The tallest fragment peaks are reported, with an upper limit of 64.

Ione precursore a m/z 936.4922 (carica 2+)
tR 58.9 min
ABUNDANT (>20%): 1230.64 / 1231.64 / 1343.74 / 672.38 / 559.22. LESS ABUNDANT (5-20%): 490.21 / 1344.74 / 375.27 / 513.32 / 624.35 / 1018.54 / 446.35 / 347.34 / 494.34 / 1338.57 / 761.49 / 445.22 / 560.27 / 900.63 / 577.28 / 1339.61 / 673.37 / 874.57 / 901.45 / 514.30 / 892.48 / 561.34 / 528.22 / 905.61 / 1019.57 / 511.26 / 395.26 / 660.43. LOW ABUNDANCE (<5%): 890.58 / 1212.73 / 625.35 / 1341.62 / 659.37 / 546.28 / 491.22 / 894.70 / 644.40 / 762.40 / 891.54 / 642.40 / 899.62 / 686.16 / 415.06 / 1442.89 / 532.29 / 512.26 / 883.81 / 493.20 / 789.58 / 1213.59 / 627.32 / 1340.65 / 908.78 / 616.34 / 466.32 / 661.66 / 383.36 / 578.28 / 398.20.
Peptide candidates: {"QEATVLPDGSITFPLAGR": "very likely"}
PTMs: none
Molecular formula: C83H134N22O27
Theoretical neutral mass: 1870.9789 Da
Matched intensity: 53%
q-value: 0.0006
From protein: Polysaccharide exported protein (PP_3126, Q88I75)
Residues: 48-65
Residues whose order the peaks leave open: Q1-T4, P7-D8, G9-S10, P14-R18
Labelled peaks:
mz,ion
513.32,y5
660.43,y6
761.49,y7
874.57,y8
1018.54,y10
1230.64,y12
1343.74,y13
672.38,y13²⁺
1442.89,y14
398.20,y4-H2O
511.26,b5-H2O
624.35,b6-H2O
1341.62,b13-H2O
762.40,y7+i
1019.57,y10+i
1231.64,y12+i
1344.74,y13+i

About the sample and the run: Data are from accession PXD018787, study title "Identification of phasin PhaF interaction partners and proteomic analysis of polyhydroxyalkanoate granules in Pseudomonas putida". The sample was prepared from Pseudomonas putida KT2440. The sample was digested using trypsin. Instrument = LTQ Orbitrap Velos; fragmentation = CID. The fragment scans are low resolution (about ±0.5 m/z).